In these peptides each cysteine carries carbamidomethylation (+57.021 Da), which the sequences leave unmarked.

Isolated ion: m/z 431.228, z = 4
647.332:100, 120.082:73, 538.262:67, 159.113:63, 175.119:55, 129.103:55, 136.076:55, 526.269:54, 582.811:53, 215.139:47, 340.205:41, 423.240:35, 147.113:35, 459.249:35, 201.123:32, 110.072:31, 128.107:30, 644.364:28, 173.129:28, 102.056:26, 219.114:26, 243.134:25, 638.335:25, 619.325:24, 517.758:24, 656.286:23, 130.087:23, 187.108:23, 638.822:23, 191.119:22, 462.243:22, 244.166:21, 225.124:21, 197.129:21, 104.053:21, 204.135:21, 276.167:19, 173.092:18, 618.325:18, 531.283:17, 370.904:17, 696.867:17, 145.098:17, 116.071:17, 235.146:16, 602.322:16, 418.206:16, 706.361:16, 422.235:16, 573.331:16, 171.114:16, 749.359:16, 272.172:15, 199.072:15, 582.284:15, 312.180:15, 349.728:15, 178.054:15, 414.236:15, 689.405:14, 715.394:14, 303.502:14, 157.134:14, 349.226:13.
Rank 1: IESVEIQEDKRYGR
Posterior probability: 99%
Other contenders: none
Mods: none | Formula: C73H120N22O26 | Calculated monoisotopic mass: 1720.8744 Da | Matched intensity: 32% | Cleavages seen: 8 of 13 | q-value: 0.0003 | Protein match: DNA-directed RNA polymerase subunit alpha (rpoA, A0ABT6TAV5) | Position in protein: 9-22 | Residues the ladder does not order: I1-E2, E8-D9, K10-G13
Peak labels:
* 175.119 = y1+ +R
* 340.205 = y5++
* 462.243 = y7++ +ED
* 526.269 = y8++ +Q
* 582.811 = y9++ +I
* 647.332 = y10++ +E
* 696.867 = y11++ +V
* 243.134 = b2+ +IE
* 517.758 = y8-NH3++
* 638.822 = y10-NH3++
* 225.124 = b2-H2O+
* 215.139 = a2+
* 102.056 = imm. E
* 136.076 = imm. Y

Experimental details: The sample material stems from Cohnella sp. The digest was prepared with trypsin. Mass spectrometer: Q Exactive HF. Fragmentation method: HCD.